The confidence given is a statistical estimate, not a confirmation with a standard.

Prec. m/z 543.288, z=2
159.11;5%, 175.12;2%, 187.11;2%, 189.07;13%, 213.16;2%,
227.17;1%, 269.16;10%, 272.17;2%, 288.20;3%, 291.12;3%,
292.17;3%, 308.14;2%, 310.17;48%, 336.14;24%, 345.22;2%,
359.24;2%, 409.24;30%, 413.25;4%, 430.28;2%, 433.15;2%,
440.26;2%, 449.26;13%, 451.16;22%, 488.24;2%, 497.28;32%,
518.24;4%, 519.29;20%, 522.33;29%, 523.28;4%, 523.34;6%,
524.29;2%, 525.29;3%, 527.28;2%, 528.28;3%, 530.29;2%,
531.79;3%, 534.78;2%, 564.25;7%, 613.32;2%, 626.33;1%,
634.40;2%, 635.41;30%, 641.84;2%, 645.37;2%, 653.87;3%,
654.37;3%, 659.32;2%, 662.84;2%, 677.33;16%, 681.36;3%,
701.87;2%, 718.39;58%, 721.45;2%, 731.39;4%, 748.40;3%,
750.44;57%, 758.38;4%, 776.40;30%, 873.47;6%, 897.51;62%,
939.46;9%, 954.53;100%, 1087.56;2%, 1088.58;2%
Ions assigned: 310.17 y2, 409.24 y3, 522.33 y4, 635.41 y5, 750.44 y6, 897.51 y7, 449.26 y7++, 954.53 y8, 189.07 b2, 336.14 b3, 451.16 b4, 564.25 b5, 677.33 b6, 776.40 b7, 939.46 b8, 292.17 y2-H2O, 433.15 b4-H2O, 659.32 b6-H2O, 308.14 a3, 534.78 p-NH3++, 213.16 LV internal, 227.17 LL internal
Peptide: MGFDLLVYK
Estimated confidence: confident
Modifications: none | Monoisotopic mass: 1084.5627 Da | Cleavages seen: 8 of 8 | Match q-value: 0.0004 | Order taken from the database: none

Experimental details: Digestion was done with trypsin. Peptides were fragmented with CID and the spectra were recorded on LTQ Orbitrap Velos.